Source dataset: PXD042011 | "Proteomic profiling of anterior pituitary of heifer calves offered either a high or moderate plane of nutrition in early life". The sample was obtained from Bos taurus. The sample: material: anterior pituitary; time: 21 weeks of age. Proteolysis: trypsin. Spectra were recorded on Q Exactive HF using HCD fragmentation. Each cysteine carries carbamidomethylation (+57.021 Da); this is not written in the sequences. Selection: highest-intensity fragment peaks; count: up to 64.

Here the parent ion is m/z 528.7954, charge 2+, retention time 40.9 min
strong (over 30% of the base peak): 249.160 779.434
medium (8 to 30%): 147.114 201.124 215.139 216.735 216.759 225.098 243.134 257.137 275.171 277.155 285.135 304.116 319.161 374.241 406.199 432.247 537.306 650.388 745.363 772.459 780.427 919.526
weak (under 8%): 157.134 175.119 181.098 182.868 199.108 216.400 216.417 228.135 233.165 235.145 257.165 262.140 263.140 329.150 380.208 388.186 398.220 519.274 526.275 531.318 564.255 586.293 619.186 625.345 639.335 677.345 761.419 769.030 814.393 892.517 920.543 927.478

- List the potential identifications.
    HFLQVLGDK (prob. 99%)

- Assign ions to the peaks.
  147.11 y1 +K, 262.14 y2 +D, 319.16 y3 +G, 432.25 y4 +L, 531.32 y5 +V, 772.46 y7 +LQ, 919.53 y8 +F, 285.14 b2 +HF, 398.22 b3 +L, 526.28 b4 +Q, 625.35 b5 +V, 380.21 b3-H2O, 257.14 a2

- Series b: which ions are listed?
  b2, b3, b4 and b5.

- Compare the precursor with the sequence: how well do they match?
  Error in ppm: -0.1 (calculated m/z 528.7955).